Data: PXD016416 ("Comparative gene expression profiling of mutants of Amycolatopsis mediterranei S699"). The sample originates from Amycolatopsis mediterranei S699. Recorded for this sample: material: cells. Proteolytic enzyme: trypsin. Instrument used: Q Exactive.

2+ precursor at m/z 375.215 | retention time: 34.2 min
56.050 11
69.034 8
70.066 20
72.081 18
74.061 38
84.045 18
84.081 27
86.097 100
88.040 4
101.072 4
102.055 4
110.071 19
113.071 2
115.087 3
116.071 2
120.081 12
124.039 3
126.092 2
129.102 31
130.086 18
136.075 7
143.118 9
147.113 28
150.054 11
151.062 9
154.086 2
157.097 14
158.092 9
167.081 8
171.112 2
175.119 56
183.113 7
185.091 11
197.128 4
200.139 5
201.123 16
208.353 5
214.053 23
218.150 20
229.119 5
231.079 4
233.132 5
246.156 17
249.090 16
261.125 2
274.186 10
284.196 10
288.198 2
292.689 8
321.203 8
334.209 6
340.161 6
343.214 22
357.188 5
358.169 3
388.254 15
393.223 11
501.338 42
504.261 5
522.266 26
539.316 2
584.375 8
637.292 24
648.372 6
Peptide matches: {"TM[+15.9949]LGLAK": "99%"}
Mods: oxidation on M2
Molecular formula: C32H60N8O10S
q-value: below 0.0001
From protein: Luciferase-like domain-containing protein (RAM_08170, A0A9R0U6Z2)
Residues: 26-32
Neutral mass: 748.415 Da
Assigned peaks: 74.061: a1, 84.081: K-NH3 immonium, 86.097: L/I immonium, 129.102: y1-H2O, 130.086: y1-NH3, 147.113: y1, 185.091: b2-CH4SO, 200.139: y2-H2O, 201.123: y2-NH3, 218.150: y2, 231.079: b2-H2O, 249.090: b2, 284.196: int LGL, 343.214: precursor-CH4SO++, 388.254: y4, 501.338: y5, 539.316: b6-CH4SO, 584.375: y6-CH4SO, 648.372: y6